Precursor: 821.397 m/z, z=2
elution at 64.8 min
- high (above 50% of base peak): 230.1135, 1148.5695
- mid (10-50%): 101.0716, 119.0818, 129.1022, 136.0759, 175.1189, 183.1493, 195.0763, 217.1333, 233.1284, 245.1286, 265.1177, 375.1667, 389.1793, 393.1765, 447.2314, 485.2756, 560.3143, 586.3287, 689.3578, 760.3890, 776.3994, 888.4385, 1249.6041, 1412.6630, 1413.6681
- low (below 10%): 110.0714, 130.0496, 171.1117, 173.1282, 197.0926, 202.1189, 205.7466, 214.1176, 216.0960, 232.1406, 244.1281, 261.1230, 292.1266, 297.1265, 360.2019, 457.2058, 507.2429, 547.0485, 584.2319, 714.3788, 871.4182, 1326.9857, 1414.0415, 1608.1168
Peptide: TQYTPYQAEISQGR (confidence 0.99)
Formula: C71H108N20O25; Share of listed intensity explained: 54%; Bonds covered: 10 of 13; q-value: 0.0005
Assignments: b(2)+ = 230.1135, y(10)+ = 1148.5695, imm(Y) = 136.0759, y(7)+ = 760.3890, y(6)+ = 689.3578, b(3)+ = 393.1765, y(4)+ = 447.2314, internal PY-CO = 233.1284, internal YT = 265.1177, y(1)+ = 175.1189, internal PYQ = 389.1793, imm(Q) = 101.0716, b(3)-H2O+ = 375.1667, y(5)+ = 560.3143, internal PY = 261.1230, a(2)+ = 202.1189, y(3)+ = 360.2019, y(2)+ = 232.1406, internal QY = 292.1266, internal SQ = 216.0960

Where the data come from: Organism(s): Arabidopsis thaliana. Immunoprecipitation-mass spectrometry was used to identify proteins interacting with the receptor-like kinase FERONIA in Arabidopsis, using FER-GFP transgenic plants. A control pull-down was compared with FER-GFP pull-downs at 0 h and 6 h. Digestion: trypsin. For these measurements the instrument was Q Exactive Plus and fragmentation was done by HCD.